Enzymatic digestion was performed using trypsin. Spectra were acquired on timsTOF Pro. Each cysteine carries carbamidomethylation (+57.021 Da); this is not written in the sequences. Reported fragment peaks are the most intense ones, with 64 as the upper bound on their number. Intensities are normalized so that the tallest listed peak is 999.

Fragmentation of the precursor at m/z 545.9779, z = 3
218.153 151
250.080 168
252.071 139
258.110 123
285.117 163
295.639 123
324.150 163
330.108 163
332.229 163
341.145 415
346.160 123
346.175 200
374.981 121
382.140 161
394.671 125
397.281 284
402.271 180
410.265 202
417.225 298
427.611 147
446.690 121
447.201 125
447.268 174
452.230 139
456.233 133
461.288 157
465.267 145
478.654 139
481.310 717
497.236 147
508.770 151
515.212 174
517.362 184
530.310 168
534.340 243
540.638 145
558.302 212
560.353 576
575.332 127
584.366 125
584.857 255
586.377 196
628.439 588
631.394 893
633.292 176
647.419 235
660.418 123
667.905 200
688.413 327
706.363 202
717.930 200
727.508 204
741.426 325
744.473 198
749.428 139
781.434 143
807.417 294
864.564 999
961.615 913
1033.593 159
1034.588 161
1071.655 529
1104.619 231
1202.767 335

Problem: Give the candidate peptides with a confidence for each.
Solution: SNTMLQPHVILAIAK
Estimated probability: 0.99
Could also be: nothing close

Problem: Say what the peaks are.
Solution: y2 (218.153), b3-H2O (285.117), int. VILA (397.281), y4 (402.271), y9^2 (481.310), int. PHVIL (560.353), y6 (628.439), int. PHVILA (631.394), y13^2 (717.930), y7 (727.508), y8 (864.564), y9 (961.615), y11 (1202.767)

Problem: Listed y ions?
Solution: y2, y4, y6, y7, y8, y9, y11 and y13.

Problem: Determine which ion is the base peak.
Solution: Ion: y8. m/z: 864.564. Corresponds to the last 8 residues (HVILAIAK), charge 1+.

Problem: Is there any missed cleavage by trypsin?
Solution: It has none.

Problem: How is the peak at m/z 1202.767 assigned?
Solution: What appears at m/z 1202.767 is y11, namely the last 11 residues (LQPHVILAIAK), charge 1+.